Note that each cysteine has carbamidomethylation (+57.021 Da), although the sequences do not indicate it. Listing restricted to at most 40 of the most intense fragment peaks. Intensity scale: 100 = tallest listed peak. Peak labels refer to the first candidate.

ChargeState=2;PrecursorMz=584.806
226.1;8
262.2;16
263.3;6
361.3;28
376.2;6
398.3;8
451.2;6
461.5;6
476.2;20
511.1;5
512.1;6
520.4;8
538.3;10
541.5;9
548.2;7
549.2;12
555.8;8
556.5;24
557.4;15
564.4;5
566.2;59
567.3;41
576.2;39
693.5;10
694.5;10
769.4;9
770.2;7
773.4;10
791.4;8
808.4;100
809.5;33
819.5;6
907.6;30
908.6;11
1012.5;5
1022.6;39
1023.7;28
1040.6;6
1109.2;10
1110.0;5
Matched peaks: 262.2 y2 +DK, 361.3 y3 +V, 476.2 y4 +D, 1012.5 y8, 451.2 b3 +RFF, 564.4 b4 +I, 693.5 b5 +E, 808.4 b6 +D, 907.6 b7 +V, 1022.6 b8 +D, 791.4 b6-17, 576.2 parent-18^2+, 809.5 b6 isotope, 908.6 b7 isotope, 1023.7 b8 isotope
Best hit: RFFIEDVDK [99%]
Theoretical neutral mass: 1167.5924 Da; Matched intensity: 56%; Backbone bonds with an ion: 7 of 8; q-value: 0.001; Residues whose order the peaks leave open: none

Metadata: In terms of species, the sample is from Saccharomyces cerevisiae. Sample details: run type: fraction series; material: mother cells; time: one synchronized cell cycle from virgin G1 cells; fraction: 5. Proteins were proteolysed with trypsin. The instrument used was LTQ Orbitrap. Fragment m/z values are accurate only to about 0.5.